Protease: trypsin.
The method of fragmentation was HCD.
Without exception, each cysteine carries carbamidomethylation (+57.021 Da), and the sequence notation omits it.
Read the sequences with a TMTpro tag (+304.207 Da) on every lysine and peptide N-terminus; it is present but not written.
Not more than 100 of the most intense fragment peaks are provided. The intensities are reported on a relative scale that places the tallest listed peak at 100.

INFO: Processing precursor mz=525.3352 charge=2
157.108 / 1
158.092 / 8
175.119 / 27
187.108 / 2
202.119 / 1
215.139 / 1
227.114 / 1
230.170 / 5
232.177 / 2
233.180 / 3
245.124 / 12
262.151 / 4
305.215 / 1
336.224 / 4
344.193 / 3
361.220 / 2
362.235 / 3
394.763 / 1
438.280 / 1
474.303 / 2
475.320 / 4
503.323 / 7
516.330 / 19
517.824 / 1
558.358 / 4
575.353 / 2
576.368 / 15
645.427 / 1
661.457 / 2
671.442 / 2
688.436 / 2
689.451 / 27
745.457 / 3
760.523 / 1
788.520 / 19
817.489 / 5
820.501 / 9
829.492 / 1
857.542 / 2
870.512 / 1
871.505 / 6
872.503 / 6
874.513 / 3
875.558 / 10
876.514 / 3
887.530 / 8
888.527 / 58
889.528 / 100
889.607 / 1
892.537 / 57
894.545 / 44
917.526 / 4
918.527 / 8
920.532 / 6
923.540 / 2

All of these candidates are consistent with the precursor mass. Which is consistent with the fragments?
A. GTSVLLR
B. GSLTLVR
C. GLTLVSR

Answer C: GLTLVSR. Matched b and y ion counts: 4 for A, 4 for B and 12 for C.

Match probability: 0.99
Annotation: [(157.108, "y(1)-H2O"), (158.092, "y(1)-NH3"), (175.119, "y(1)"), (245.124, "y(2)-NH3"), (262.151, "y(2)"), (305.215, "cleaved tag"), (344.193, "y(3)-NH3"), (361.220, "y(3)"), (362.235, "b(1)"), (474.303, "y(4)"), (475.320, "b(2)"), (516.330, "precursor-H2O²⁺"), (558.358, "b(3)-H2O"), (575.353, "y(5)"), (576.368, "b(3)"), (661.457, "a(4)"), (671.442, "b(4)-H2O"), (688.436, "y(6)"), (689.451, "b(4)"), (760.523, "a(5)"), (788.520, "b(5)"), (857.542, "b(6)-H2O"), (875.558, "b(6)")]